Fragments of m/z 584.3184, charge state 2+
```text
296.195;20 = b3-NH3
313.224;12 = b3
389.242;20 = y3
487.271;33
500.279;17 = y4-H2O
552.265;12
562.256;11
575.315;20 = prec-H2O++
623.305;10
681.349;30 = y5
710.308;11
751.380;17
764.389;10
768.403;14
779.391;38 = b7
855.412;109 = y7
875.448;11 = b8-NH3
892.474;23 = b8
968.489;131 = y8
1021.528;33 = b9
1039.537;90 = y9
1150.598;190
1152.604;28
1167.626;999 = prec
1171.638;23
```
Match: KALSSYELEK
Confidence in the match: 99%
Formula: C52H86N12O18
Backbone bonds with an ion: 7 of 9
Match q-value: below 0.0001
Stretches of unproven order: Y6-E7

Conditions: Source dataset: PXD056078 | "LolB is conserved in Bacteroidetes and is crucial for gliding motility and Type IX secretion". Source organism: Flavobacterium johnsoniae. The digesting enzyme was trypsin. Run on timsTOF Pro.